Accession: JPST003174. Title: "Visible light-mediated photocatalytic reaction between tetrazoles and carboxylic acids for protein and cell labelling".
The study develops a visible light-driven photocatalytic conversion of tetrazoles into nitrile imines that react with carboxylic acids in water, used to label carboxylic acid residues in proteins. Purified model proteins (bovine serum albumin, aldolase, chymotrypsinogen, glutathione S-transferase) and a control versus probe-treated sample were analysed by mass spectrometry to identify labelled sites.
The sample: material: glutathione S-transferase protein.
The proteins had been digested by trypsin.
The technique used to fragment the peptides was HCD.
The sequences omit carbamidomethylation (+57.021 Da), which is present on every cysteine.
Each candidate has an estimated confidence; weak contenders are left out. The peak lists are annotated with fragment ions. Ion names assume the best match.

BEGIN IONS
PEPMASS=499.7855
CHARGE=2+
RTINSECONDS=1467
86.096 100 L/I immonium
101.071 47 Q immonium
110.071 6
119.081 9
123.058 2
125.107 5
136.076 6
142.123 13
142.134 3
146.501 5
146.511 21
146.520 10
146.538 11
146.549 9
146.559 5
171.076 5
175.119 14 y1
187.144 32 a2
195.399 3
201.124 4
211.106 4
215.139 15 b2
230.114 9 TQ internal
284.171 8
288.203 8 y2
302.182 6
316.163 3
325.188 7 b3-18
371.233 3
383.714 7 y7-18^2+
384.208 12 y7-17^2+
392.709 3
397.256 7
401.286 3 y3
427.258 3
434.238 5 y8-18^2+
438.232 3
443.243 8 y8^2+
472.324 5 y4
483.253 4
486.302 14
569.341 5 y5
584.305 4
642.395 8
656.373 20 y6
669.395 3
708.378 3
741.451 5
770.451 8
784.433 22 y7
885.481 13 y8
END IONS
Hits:
  LTQSN(-nh3)AILR | 60%
  ITQSN(-nh3)AILR | 15%
I/L variants: identical fragment masses.
Observed mass: 997.556 Da